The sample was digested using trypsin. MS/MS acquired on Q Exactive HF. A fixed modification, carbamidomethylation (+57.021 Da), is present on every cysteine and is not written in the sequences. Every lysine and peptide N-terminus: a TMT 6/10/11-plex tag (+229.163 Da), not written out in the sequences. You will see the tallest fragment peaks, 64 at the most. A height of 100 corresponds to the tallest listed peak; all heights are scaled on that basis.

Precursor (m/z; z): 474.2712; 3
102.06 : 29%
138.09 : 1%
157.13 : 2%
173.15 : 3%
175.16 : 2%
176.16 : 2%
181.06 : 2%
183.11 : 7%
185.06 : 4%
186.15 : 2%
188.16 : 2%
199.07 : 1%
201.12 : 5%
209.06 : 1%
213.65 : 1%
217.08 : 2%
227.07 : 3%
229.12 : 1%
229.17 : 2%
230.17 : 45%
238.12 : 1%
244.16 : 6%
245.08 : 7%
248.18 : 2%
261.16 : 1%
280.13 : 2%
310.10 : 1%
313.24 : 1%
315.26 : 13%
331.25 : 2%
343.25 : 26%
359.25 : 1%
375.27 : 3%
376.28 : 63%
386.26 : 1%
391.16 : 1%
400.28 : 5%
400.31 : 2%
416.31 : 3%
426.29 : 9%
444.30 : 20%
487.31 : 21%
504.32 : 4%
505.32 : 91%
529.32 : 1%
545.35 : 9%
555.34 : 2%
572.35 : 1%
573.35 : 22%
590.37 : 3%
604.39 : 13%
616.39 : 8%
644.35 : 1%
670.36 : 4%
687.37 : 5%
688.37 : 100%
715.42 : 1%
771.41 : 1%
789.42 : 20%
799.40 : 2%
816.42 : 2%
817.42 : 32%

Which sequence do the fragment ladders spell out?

Neutral mass 1419.792 Da (precursor m/z 474.2712, 3+).

y series read C-terminus first; origin at water plus a proton (19.018):
y1 376.28: +357.26 = K(+229.16)
y2 505.32: +129.04 = E
y3 604.39: +99.07 = V
MH+ exceeds the last y ion by 816.41, corresponding to an unassigned stretch

Start at 1.007 (a proton) and follow the b series from the N-terminus:
b1 343.25: +342.24 = L/I with the terminal +229.16
b2 444.30: +101.05 = T
b3 573.35: +129.05 = E
b4 688.37: +115.02 = D
b5 817.42: +129.05 = E
The whole peptide (MH+ - H2O) lies 585.37 above the last b ion, matching an unassigned stretch

Matched peptide: LTEDEVEK. Calculated mass: 1419.786 Da. Caveat: nothing in these steps tells L from I.

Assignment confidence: firm, 99%
Peak assignments: 102.06 -> imm E | 201.12 -> internal-EV-CO | 217.08 -> internal-ED-CO | 227.07 -> internal-ED-H2O | 229.12 -> internal-EV | 230.17 -> intact tag | 244.16 -> y(2)-H2O++ | 245.08 -> internal-ED | 315.26 -> a(1)+ | 343.25 -> b(1)+ | 359.25 -> y(1)-NH3+ | 376.28 -> y(1)+ | 416.31 -> a(2)+ | 426.29 -> b(2)-H2O+ | 444.30 -> b(2)+ | 487.31 -> y(2)-H2O+ | 505.32 -> y(2)+ | 545.35 -> a(3)+ | 555.34 -> b(3)-H2O+ | 573.35 -> b(3)+ | 604.39 -> y(3)+ | 670.36 -> b(4)-H2O+ | 688.37 -> b(4)+ | 715.42 -> y(4)-H2O+ | 789.42 -> a(5)+ | 799.40 -> b(5)-H2O+ | 817.42 -> b(5)+